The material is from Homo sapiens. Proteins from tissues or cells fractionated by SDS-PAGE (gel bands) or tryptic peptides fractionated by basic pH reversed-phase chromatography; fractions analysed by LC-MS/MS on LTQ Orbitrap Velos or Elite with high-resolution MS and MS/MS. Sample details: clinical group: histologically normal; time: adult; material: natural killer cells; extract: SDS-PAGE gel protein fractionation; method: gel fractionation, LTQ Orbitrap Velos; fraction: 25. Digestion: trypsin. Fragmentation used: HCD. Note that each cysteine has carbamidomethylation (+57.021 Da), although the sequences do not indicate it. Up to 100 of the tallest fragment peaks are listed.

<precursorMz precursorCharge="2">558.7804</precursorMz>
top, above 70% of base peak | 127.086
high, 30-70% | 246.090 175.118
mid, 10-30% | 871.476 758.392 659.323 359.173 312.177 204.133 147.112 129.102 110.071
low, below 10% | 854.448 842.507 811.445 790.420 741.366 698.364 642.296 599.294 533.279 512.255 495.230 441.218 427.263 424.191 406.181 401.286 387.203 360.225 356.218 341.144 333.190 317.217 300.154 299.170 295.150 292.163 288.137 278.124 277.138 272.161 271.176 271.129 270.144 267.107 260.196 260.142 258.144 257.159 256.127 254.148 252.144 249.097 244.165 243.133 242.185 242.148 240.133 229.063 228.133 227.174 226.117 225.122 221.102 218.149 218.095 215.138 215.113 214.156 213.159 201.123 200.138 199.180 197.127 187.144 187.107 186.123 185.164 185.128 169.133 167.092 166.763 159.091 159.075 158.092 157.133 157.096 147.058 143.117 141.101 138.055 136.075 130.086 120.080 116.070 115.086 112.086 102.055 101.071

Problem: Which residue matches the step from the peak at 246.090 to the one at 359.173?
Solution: The residue mass of leucine or isoleucine (L/I) is 113.084, which matches the gap of 113.083.

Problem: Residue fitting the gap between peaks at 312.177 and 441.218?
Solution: The match is glutamate (E): gap 129.041, residue mass 129.043.

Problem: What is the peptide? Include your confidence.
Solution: [Carbamyl]-AMLVFAEHR - very strong

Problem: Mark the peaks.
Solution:
ion	m/z
b2	246.090
y1	175.118
y5	659.323
y7	871.476
y6	758.392
y2	312.177
immonium H	110.071
b3	359.173
a2	218.095
y4	512.255
y2-NH3	295.150
y1-NH3	158.092
int(LV-CO)	185.164
immonium F	120.080
y5-NH3	642.296
y3	441.218
int(LV)	213.159
immonium E	102.055
int(EH)	267.107
immonium R-NH3	112.086
y6-NH3	741.366
int(EH-H2O)	249.097
y4-NH3	495.230
y3-NH3	424.191
y7-NH3	854.448
int(LVF)	360.225

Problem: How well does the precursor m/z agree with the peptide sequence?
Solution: The calculated m/z equals 558.7846; accordingly, the error equals -7.5 ppm.

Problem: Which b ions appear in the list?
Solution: b2 and b3.

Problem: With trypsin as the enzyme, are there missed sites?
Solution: No, none.

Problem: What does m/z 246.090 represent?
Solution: Peak at m/z 246.090, assigned b2: the first 2 residues (AM), charge 1+.